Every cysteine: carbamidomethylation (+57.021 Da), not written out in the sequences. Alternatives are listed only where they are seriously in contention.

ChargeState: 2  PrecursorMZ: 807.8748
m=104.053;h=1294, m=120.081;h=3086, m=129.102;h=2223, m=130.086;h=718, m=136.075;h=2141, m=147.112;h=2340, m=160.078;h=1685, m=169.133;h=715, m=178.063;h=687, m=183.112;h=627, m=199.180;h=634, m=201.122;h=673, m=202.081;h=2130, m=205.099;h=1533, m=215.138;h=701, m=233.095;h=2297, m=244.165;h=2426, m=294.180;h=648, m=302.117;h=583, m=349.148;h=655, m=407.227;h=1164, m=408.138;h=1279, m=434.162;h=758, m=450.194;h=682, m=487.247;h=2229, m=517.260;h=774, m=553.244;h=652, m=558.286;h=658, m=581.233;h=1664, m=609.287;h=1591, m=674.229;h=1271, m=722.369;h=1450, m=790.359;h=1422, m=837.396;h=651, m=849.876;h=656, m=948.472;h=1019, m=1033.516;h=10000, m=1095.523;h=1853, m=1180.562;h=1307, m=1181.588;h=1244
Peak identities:
mz,ion
147.112,y1+ +K
244.165,y2+ +P
407.227,y3+ +Y
609.287,y5+ +SD
722.369,y6+ +L
837.396,y7+ +D
1033.516,y9+ +PV
517.260,y9++
233.095,b2+ +MT
581.233,b5+ +SNF
129.102,y1-H2O+
130.086,y1-NH3+
302.117,b3-H2O+
205.099,a2+
553.244,a5+
183.112,internal-LS-H2O
201.122,internal-LS
202.081,internal-SN
349.148,internal-SNF
450.194,internal-TSNF
104.053,immonium M
120.081,immonium F
136.075,immonium Y
Call: MTSNFPVDLSDYPK selected as M+1 (confidence 85%)
PTMs: none
Theoretical neutral mass: 1612.7443 Da
Explained intensity: 69%
Bonds covered: 8 of 13
From protein: Apolipoprotein B-100 (APOB, P04114)

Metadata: The biological material was derived from Homo sapiens. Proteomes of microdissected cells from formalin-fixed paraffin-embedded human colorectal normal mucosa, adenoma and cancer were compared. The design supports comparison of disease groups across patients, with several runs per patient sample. Recorded for this sample: material: colorectal tissue, microdissected cells (FFPE); clinical group: normal mucosa. Cleavage enzyme: trypsin. Fragmentation = HCD.